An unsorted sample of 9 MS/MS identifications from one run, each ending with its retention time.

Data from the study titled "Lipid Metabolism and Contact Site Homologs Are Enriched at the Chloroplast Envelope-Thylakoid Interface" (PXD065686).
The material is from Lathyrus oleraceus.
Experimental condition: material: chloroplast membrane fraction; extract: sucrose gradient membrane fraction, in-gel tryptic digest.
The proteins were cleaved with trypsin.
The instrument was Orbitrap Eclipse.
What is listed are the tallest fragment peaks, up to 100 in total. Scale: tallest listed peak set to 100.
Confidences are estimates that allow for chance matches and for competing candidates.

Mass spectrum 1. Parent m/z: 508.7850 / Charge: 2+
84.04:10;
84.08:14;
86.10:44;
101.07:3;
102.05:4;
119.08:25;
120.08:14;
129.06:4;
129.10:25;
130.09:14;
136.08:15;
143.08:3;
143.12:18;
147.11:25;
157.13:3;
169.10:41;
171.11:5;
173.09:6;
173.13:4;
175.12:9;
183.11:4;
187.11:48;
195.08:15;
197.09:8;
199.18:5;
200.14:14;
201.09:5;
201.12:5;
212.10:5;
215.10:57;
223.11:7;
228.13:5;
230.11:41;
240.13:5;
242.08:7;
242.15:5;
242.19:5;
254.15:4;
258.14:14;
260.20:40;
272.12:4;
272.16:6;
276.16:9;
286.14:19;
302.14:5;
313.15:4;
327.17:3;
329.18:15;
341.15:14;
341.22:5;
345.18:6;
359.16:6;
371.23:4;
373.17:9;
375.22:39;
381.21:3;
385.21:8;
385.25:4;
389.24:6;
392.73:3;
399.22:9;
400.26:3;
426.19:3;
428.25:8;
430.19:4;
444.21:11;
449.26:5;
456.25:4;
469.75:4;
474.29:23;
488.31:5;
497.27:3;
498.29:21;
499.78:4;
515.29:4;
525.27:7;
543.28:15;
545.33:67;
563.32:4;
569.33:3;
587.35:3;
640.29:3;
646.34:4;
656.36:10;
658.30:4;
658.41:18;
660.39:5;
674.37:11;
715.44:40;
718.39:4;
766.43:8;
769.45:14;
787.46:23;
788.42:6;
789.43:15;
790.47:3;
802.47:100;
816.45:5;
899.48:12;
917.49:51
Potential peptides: {"VDSGIAVDLK": "99%"}
Peak labels:
| m/z | ion |
|---|---|
| 147.11 | y1 +K |
| 260.20 | y2 +L |
| 375.22 | y3 +D |
| 474.29 | y4 +V |
| 545.33 | y5 +A |
| 658.41 | y6 +I |
| 715.44 | y7 +G |
| 802.47 | y8 +S |
| 917.49 | y9 +D |
| 215.10 | b2 +VD |
| 302.14 | b3 +S |
| 359.16 | b4 +G |
| 543.28 | b6 +IA |
| 129.10 | y1-H2O |
| 130.09 | y1-NH3 |
| 242.19 | y2-H2O |
| 392.73 | y8-H2O^2+ |
| 899.48 | y9-H2O |
| 197.09 | b2-H2O |
| 341.15 | b4-H2O |
| 525.27 | b6-H2O |
| 187.11 | a2 |
| 515.29 | a6 |
| 499.78 | prec-H2O^2+ |
| 143.12 | int(GI-CO) |
| 171.11 | int(GI) |
| 240.13 | int(SGI-H2O) |
| 242.15 | int(GIA) |
| 258.14 | int(SGI) |
| 286.14 | int(AVD) |
| 329.18 | int(SGIA) |
| 341.22 | int(GIAV) |
| 373.17 | int(DSGI) |
| 399.22 | int(IAVD) |
| 84.08 | Imm-K-NH3 |
| 86.10 | Imm-L/I |
Eluted at 49.1 min

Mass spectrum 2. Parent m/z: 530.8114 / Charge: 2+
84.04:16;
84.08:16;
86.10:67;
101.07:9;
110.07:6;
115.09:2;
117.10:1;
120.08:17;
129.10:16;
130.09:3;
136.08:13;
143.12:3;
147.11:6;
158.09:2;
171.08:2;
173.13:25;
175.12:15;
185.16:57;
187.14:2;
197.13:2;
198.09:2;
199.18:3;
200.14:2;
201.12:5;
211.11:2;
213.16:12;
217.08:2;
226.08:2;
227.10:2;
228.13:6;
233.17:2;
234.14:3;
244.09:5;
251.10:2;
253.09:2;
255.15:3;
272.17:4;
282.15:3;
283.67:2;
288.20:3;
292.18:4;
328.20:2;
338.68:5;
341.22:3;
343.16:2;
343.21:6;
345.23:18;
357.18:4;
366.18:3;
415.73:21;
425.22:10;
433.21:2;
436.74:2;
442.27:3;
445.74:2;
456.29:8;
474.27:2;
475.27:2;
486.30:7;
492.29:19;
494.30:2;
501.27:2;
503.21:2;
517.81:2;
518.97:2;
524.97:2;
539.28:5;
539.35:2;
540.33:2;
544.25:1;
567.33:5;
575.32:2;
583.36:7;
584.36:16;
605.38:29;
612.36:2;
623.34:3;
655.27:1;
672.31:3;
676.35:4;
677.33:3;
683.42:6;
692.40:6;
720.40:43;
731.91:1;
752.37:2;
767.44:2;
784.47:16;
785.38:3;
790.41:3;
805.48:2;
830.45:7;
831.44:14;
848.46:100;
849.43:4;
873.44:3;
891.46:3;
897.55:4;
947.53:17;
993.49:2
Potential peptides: {"IVQDLFGLR": "99%"}
Peak labels:
| m/z | ion |
|---|---|
| 175.12 | y1 +R |
| 288.20 | y2 +L |
| 345.23 | y3 +G |
| 492.29 | y4 +F |
| 605.38 | y5 +L |
| 720.40 | y6 +D |
| 848.46 | y7 +Q |
| 947.53 | y8 +V |
| 474.27 | y8^2+ |
| 213.16 | b2 +IV |
| 341.22 | b3 +Q |
| 158.09 | y1-NH3 |
| 328.20 | y3-NH3 |
| 475.27 | y4-NH3 |
| 830.45 | y7-H2O |
| 831.44 | y7-NH3 |
| 415.73 | y7-H2O^2+ |
| 185.16 | a2 |
| 200.14 | int(VQ-CO) |
| 228.13 | int(VQ) |
| 244.09 | int(QD) |
| 343.16 | int(VQD) |
| 357.18 | int(QDL) |
| 433.21 | int(DLFG) |
| 84.04 | Imm-Q-NH3 |
| 86.10 | Imm-L/I |
| 101.07 | Imm-Q |
| 120.08 | Imm-F |
Eluted at 77.2 min

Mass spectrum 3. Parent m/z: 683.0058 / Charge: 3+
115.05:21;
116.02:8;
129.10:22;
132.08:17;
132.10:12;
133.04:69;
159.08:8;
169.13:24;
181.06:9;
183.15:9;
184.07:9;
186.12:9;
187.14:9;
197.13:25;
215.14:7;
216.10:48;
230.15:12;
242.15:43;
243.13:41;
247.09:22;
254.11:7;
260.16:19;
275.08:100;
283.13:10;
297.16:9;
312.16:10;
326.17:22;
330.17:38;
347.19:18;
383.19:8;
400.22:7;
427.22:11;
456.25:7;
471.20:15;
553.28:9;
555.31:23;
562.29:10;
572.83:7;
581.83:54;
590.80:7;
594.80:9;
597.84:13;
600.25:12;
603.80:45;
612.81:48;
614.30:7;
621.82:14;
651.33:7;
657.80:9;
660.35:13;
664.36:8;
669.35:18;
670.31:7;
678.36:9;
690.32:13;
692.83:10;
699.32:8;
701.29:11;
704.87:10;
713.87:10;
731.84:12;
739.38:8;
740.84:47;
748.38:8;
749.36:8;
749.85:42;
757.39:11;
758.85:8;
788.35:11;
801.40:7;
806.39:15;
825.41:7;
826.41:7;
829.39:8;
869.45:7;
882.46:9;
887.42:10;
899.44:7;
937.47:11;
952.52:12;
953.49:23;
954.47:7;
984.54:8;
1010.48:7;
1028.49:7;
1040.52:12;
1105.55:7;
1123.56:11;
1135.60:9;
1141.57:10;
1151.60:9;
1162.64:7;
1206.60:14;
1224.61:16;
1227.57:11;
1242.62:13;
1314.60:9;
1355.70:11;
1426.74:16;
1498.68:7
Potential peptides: {"GGC(cam)PVETKPETASTTLASQL": "99%"}
Peak labels:
| m/z | ion |
|---|---|
| 132.10 | y1 +L |
| 260.16 | y2 +Q |
| 347.19 | y3 +S |
| 115.05 | b2 +GG |
| 275.08 | b3 +C(cam) |
| 471.20 | b5 +PV |
| 600.25 | b6 +E |
| 701.29 | b7 +T |
| 829.39 | b8 +K |
| 1227.57 | b12 |
| 614.30 | b12^2+ |
| 1314.60 | b13 +S |
| 657.80 | b13^2+ |
| 758.85 | b15^2+ +TT |
| 242.15 | y2-H2O |
| 243.13 | y2-NH3 |
| 330.17 | y3-NH3 |
| 400.22 | y4-H2O |
| 699.32 | b14-H2O^2+ |
| 1498.68 | b15-H2O |
| 749.85 | b15-H2O^2+ |
| 806.39 | b16-H2O^2+ |
| 247.09 | a3 |
| 801.40 | a8 |
| 326.17 | int(PVE) |
| 427.22 | int(PVET) |
| 456.25 | int(ETKP) |
| 555.31 | int(PVETK) |
| 133.04 | Imm-C(cam) |
Eluted at 63.9 min

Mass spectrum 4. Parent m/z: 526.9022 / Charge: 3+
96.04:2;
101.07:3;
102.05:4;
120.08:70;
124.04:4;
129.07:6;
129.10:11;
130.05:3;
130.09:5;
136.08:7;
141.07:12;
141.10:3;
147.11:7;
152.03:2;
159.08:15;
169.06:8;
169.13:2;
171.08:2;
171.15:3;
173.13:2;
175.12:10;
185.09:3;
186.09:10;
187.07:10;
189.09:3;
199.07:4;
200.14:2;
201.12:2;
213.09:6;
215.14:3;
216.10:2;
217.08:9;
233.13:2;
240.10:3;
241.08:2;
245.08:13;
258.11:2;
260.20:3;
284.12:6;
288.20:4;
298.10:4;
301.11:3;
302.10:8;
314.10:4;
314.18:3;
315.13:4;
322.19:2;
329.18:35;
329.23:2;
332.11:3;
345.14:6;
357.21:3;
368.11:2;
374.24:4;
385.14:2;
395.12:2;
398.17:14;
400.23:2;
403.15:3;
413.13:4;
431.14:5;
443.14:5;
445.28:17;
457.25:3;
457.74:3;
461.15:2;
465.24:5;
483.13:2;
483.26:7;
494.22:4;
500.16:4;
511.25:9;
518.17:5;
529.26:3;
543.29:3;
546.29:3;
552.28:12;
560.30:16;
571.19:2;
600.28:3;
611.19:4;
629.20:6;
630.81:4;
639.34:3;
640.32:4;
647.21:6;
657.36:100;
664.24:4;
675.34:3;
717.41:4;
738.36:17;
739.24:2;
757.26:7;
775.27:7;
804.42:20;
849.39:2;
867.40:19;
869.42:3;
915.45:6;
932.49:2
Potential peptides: {"GEDESEQFPDANLK": "99%"}
Peak labels:
| m/z | ion |
|---|---|
| 147.11 | y1 +K |
| 260.20 | y2 +L |
| 374.24 | y3 +N |
| 445.28 | y4 +A |
| 560.30 | y5 +D |
| 657.36 | y6 +P |
| 329.18 | y6^2+ |
| 804.42 | y7 +F |
| 932.49 | y8 +Q |
| 187.07 | b2 +GE |
| 302.10 | b3 +D |
| 431.14 | b4 +E |
| 518.17 | b5 +S |
| 647.21 | b6 +E |
| 775.27 | b7 +Q |
| 129.10 | y1-H2O |
| 130.09 | y1-NH3 |
| 357.21 | y3-NH3 |
| 639.34 | y6-H2O |
| 640.32 | y6-NH3 |
| 915.45 | y8-NH3 |
| 457.74 | y8-H2O^2+ |
| 169.06 | b2-H2O |
| 413.13 | b4-H2O |
| 500.16 | b5-H2O |
| 629.20 | b6-H2O |
| 757.26 | b7-H2O |
| 159.08 | a2 |
| 403.15 | a4 |
| 185.09 | int(PD-CO) |
| 186.09 | int(AN) |
| 189.09 | int(ES-CO) |
| 199.07 | int(ES-H2O) |
| 213.09 | int(PD) |
| 217.08 | int(ES) |
| 240.10 | int(EQ-H2O) |
| 245.08 | int(ED) |
| 258.11 | int(EQ) |
| 284.12 | int(PDA) |
| 301.11 | int(DAN) |
| 314.10 | int(DES-H2O) |
| 332.11 | int(DES) |
| 345.14 | int(SEQ) |
| 398.17 | int(PDAN) |
| 461.15 | int(EDES) |
| 511.25 | int(PDANL) |
| 101.07 | Imm-Q |
| 102.05 | Imm-E |
| 120.08 | Imm-F |
Eluted at 49.0 min

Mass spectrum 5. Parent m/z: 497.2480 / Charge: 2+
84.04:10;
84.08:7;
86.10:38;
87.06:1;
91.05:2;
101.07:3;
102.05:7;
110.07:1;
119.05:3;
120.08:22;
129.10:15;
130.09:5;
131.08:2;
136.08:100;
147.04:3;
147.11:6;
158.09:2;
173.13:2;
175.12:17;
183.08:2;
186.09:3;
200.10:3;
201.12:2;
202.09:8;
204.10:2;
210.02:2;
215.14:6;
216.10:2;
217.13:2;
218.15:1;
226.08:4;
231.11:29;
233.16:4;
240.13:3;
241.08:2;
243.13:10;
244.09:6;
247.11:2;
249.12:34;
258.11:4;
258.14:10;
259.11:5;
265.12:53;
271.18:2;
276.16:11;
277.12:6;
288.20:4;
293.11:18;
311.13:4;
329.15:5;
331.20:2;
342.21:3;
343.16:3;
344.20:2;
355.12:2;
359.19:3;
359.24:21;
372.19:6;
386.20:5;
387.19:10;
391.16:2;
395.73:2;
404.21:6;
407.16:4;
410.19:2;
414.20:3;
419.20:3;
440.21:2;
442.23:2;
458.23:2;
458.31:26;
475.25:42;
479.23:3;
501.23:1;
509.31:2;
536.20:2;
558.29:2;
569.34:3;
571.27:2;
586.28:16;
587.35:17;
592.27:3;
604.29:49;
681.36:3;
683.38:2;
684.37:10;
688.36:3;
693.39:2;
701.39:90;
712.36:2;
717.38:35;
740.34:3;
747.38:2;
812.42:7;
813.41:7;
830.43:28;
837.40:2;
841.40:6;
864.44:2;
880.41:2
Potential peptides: {"EFLEAQEK": "99%"}
Peak labels:
| m/z | ion |
|---|---|
| 147.11 | y1 +K |
| 276.16 | y2 +E |
| 404.21 | y3 +Q |
| 475.25 | y4 +A |
| 604.29 | y5 +E |
| 717.38 | y6 +L |
| 359.19 | y6^2+ |
| 277.12 | b2 +EF |
| 129.10 | y1-H2O |
| 130.09 | y1-NH3 |
| 258.14 | y2-H2O |
| 386.20 | y3-H2O |
| 387.19 | y3-NH3 |
| 586.28 | y5-H2O |
| 259.11 | b2-H2O |
| 372.19 | b3-H2O |
| 501.23 | b4-H2O |
| 102.05 | a1 |
| 249.12 | a2 |
| 311.13 | int(EAQ-H2O) |
| 329.15 | int(EAQ) |
| 442.23 | int(LEAQ) |
| 84.04 | Imm-E-H2O |
| 84.08 | Imm-K-NH3 |
| 86.10 | Imm-L/I |
| 101.07 | Imm-Q |
| 120.08 | Imm-F |
Eluted at 27.2 min

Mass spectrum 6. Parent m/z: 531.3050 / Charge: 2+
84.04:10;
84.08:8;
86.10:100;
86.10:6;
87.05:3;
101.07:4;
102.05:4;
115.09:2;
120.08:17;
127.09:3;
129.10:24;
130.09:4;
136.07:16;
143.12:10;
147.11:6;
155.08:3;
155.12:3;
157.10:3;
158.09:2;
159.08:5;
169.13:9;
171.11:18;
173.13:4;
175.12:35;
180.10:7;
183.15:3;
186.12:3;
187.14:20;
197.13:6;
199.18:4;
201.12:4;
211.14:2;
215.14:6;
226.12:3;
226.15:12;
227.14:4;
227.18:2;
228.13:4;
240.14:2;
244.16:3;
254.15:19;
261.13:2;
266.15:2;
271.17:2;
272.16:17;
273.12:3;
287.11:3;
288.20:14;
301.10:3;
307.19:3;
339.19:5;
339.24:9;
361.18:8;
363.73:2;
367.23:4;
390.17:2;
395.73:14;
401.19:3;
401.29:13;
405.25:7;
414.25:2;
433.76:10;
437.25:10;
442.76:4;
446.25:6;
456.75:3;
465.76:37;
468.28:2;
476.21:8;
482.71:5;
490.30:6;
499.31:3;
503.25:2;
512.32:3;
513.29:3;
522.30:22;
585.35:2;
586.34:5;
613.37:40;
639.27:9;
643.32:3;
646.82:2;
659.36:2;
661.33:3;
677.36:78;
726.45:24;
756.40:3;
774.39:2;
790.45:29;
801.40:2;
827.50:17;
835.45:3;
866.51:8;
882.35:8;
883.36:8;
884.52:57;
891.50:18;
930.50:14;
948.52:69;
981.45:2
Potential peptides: {"IGTLM(ox)ELIR": "99%"}
Peak labels:
| m/z | ion |
|---|---|
| 175.12 | y1 +R |
| 288.20 | y2 +I |
| 401.29 | y3 +L |
| 677.36 | y5 +M(ox)E |
| 339.19 | y5^2+ |
| 790.45 | y6 +L |
| 395.73 | y6^2+ |
| 891.50 | y7 +T |
| 446.25 | y7^2+ |
| 948.52 | y8 +G |
| 171.11 | b2 +IG |
| 272.16 | b3 +T |
| 661.33 | b6 +LM(ox)E |
| 158.09 | y1-NH3 |
| 271.17 | y2-NH3 |
| 512.32 | y4-H2O |
| 613.37 | y5-CH4SO |
| 659.36 | y5-H2O |
| 307.19 | y5-CH4SO^2+ |
| 726.45 | y6-CH4SO |
| 363.73 | y6-CH4SO^2+ |
| 827.50 | y7-CH4SO |
| 414.25 | y7-CH4SO^2+ |
| 437.25 | y7-H2O^2+ |
| 884.52 | y8-CH4SO |
| 930.50 | y8-H2O |
| 465.76 | y8-H2O^2+ |
| 254.15 | b3-H2O |
| 367.23 | b4-H2O |
| 468.28 | b5-CH4SO |
| 756.40 | b7-H2O |
| 143.12 | a2 |
| 244.16 | a3 |
| 499.31 | prec-CH4SO^2+ |
| 522.30 | prec-H2O^2+ |
| 159.08 | int(GT) |
| 187.14 | int(TL-CO) |
| 197.13 | int(TL-H2O) |
| 199.18 | int(LI-CO) |
| 215.14 | int(TL) |
| 227.18 | int(LI) |
| 261.13 | int(LM(ox)) |
| 390.17 | int(LM(ox)E) |
| 84.04 | Imm-E-H2O |
| 86.10 | Imm-L/I |
| 102.05 | Imm-E |
Likely co-fragmented peptide: GVGPVSLVGGEYDADR (3+), giving b2 157.10, y3 361.18, y4 476.21, y5 639.27, y8 882.35
Eluted at 68.6 min

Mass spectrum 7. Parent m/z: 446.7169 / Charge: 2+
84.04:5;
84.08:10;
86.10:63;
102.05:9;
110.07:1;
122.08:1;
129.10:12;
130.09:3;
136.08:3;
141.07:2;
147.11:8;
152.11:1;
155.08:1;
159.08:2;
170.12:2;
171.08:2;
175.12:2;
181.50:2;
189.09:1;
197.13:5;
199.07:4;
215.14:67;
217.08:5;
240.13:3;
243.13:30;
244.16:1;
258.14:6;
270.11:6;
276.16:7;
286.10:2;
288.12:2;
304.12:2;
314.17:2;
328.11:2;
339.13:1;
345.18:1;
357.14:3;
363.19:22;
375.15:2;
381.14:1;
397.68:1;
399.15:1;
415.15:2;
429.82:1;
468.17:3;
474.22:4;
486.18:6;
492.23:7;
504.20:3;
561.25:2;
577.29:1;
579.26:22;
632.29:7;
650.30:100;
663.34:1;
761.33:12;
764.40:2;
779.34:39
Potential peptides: {"LEASESEK": "99%"}
Peak labels:
| m/z | ion |
|---|---|
| 147.11 | y1 +K |
| 276.16 | y2 +E |
| 363.19 | y3 +S |
| 492.23 | y4 +E |
| 579.26 | y5 +S |
| 650.30 | y6 +A |
| 779.34 | y7 +E |
| 243.13 | b2 +LE |
| 314.17 | b3 +A |
| 129.10 | y1-H2O |
| 130.09 | y1-NH3 |
| 258.14 | y2-H2O |
| 345.18 | y3-H2O |
| 474.22 | y4-H2O |
| 561.25 | y5-H2O |
| 632.29 | y6-H2O |
| 761.33 | y7-H2O |
| 215.14 | a2 |
| 141.07 | int(AS-H2O) |
| 159.08 | int(AS) |
| 189.09 | int(SE-CO) |
| 199.07 | int(SE-H2O) |
| 217.08 | int(SE) |
| 270.11 | int(EAS-H2O) |
| 286.10 | int(SES-H2O) |
| 288.12 | int(EAS) |
| 304.12 | int(SES) |
| 375.15 | int(ASES) |
| 84.04 | Imm-E-H2O |
| 84.08 | Imm-K-NH3 |
| 86.10 | Imm-L/I |
| 102.05 | Imm-E |
Eluted at 11.4 min

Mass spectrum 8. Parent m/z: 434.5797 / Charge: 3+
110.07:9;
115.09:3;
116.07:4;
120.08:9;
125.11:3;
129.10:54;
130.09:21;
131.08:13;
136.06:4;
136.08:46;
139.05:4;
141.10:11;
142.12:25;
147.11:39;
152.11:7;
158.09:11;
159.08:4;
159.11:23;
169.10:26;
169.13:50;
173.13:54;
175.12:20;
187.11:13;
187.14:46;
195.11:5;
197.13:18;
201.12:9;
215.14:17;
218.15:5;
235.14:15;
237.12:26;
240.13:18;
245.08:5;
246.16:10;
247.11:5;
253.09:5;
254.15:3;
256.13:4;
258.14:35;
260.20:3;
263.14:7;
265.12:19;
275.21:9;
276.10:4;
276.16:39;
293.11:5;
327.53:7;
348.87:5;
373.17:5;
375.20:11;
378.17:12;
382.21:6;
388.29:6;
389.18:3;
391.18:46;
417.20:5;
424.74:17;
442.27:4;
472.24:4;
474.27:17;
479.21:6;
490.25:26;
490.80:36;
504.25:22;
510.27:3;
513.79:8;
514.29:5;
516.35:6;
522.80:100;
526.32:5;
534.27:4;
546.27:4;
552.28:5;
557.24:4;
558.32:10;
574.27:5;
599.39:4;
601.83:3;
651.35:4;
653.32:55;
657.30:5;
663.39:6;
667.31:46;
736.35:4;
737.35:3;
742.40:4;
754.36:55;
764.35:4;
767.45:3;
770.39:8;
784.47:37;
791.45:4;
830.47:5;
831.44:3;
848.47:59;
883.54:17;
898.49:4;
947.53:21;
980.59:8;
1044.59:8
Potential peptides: {"VSAPVGQM(ox)QLKK": "99%"}
Peak labels:
| m/z | ion |
|---|---|
| 147.11 | y1 +K |
| 275.21 | y2 +K |
| 388.29 | y3 +L |
| 516.35 | y4 +Q |
| 663.39 | y5 +M(ox) |
| 791.45 | y6 +Q |
| 848.47 | y7 +G |
| 424.74 | y7^2+ |
| 947.53 | y8 +V |
| 474.27 | y8^2+ |
| 1044.59 | y9 +P |
| 522.80 | y9^2+ |
| 348.87 | y9^3+ |
| 558.32 | y10^2+ +A |
| 601.83 | y11^2+ +S |
| 187.11 | b2 +VS |
| 258.14 | b3 +A |
| 129.10 | y1-H2O |
| 130.09 | y1-NH3 |
| 599.39 | y5-CH4SO |
| 784.47 | y7-CH4SO |
| 831.44 | y7-NH3 |
| 883.54 | y8-CH4SO |
| 442.27 | y8-CH4SO^2+ |
| 980.59 | y9-CH4SO |
| 490.80 | y9-CH4SO^2+ |
| 514.29 | y9-NH3^2+ |
| 526.32 | y10-CH4SO^2+ |
| 169.10 | b2-H2O |
| 240.13 | b3-H2O |
| 159.11 | a2 |
| 254.15 | int(PVG) |
| 256.13 | int(SAP) |
| 382.21 | int(PVGQ) |
| 389.18 | int(M(ox)QL) |
| 657.30 | int(PVGQM(ox)Q) |
Eluted at 18.8 min

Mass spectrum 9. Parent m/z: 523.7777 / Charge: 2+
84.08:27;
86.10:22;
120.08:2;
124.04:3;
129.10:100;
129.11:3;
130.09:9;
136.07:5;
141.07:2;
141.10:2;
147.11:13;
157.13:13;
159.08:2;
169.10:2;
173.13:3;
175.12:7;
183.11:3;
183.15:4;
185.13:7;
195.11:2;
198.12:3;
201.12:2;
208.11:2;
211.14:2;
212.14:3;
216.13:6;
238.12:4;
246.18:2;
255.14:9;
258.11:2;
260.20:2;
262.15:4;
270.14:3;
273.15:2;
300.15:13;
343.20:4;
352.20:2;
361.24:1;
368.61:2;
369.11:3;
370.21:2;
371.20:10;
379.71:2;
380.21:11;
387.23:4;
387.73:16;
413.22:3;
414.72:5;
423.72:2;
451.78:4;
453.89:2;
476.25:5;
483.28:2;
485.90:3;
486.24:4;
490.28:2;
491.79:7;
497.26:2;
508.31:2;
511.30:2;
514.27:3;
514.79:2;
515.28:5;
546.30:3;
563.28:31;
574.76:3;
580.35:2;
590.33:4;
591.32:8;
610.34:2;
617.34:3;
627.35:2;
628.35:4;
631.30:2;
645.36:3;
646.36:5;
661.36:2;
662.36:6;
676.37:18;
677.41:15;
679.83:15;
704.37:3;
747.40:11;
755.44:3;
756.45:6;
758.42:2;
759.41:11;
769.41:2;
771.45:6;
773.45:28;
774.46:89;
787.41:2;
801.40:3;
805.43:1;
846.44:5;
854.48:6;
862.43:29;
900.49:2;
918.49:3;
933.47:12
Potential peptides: {"LADAISTAER": "99%"}
Peak labels:
| m/z | ion |
|---|---|
| 175.12 | y1 +R |
| 476.25 | y4 +TAE |
| 563.28 | y5 +S |
| 676.37 | y6 +I |
| 747.40 | y7 +A |
| 862.43 | y8 +D |
| 933.47 | y9 +A |
| 185.13 | b2 +LA |
| 300.15 | b3 +D |
| 371.20 | b4 +A |
| 157.13 | a2 |
| 343.20 | a4 |
| 258.11 | int(ADA) |
| 86.10 | Imm-L/I |
| 129.11 | Imm-R |
Likely co-fragmented peptide: GSKPPAFTLK (2+), giving y1 147.11, y2 260.20, b3 273.15, y3 361.24, b4 370.21, y4 508.31, y7 773.45
Eluted at 28.5 min